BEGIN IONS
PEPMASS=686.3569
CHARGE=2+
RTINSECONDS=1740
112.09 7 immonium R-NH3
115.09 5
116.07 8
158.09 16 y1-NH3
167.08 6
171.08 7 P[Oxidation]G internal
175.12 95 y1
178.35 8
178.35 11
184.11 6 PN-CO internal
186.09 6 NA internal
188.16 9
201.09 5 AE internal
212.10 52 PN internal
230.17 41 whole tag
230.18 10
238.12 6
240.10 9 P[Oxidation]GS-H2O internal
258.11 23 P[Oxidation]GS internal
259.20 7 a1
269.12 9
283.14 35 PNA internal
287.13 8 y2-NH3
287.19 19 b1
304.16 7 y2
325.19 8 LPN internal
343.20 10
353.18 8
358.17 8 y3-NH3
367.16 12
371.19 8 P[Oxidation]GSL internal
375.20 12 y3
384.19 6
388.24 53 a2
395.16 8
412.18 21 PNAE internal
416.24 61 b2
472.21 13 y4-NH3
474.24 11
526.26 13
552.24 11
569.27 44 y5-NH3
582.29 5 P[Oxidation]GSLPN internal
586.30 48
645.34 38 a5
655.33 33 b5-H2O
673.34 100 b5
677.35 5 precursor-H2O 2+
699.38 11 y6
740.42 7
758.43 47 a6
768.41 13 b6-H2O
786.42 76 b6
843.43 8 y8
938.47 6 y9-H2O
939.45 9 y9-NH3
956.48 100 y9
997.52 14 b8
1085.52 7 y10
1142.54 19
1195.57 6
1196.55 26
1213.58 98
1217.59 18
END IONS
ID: [TMT6plex]-GEP[Oxidation]GSLPNAER (confidence 0.35)

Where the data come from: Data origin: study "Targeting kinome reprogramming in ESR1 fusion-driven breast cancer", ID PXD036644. The study's record names Homo sapiens and Mus musculus. The peptides come from proteins digested with trypsin. The peptide ions were fragmented by HCD; the mass spectrometer was LTQ Orbitrap.